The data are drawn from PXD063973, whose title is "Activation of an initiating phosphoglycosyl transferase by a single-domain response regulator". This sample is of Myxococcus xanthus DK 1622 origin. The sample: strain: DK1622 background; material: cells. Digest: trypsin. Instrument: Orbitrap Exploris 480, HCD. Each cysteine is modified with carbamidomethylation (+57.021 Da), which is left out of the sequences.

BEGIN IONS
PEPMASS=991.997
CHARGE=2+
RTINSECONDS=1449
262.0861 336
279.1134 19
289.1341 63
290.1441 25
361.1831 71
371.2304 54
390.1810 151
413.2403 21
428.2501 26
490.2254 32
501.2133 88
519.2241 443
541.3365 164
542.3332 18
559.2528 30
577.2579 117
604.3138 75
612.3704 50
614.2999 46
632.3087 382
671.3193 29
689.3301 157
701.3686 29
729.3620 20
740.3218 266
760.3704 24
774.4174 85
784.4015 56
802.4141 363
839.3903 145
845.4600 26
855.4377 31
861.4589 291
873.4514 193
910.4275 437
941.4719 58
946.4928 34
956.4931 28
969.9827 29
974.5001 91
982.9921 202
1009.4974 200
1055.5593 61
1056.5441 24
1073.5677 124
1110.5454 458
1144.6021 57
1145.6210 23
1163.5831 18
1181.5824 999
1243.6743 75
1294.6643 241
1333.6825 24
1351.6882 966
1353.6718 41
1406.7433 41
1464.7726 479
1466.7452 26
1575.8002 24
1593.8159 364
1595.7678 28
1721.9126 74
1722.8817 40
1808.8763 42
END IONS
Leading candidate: TCKELGIATVAVYSEADR
Posterior probability: 99%
Other candidates: -
Formula: C84H139N23O30S; Monoisotopic mass: 1981.9779 Da; Share of listed intensity explained: 94%; Bonds covered: 17 of 17; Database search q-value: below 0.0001; Protein's organism: Myxococcus xanthus; Measured neutral mass: 1981.979 Da; Stretches of unproven order: none
Peak annotations: b2 262.0861 | int. CK 289.1341 | y2 290.1441 | y3 361.1831 | int. KEL 371.2304 | b3 390.1810 | int. ELGI 413.2403 | int. KELG 428.2501 | y4 490.2254 | b4-H2O 501.2133 | b4 519.2241 | y5-H2O 559.2528 | y5 577.2579 | a5 604.3138 | b5-H2O 614.2999 | b5 632.3087 | b6-H2O 671.3193 | b6 689.3301 | y6 740.3218 | a7 774.4174 | b7-H2O 784.4015 | b7 802.4141 | y7 839.3903 | a8 845.4600 | b8-H2O 855.4377 | y16 2+ 861.4589 | b8 873.4514 | y8 910.4275 | y17 2+ 941.4719 | b9-H2O 956.4931 | b9 974.5001 | prec-H2O 2+ 982.9921 | y9 1009.4974 | b10-H2O 1055.5593 | b10-NH3 1056.5441 | b10 1073.5677 | y10 1110.5454 | b11 1144.6021 | y11 1181.5824 | b12 1243.6743 | y12 1294.6643 | y13-H2O 1333.6825 | y13 1351.6882 | b13 1406.7433 | y14 1464.7726 | y15-H2O 1575.8002 | y15 1593.8159 | y16 1721.9126 | b17 1808.8763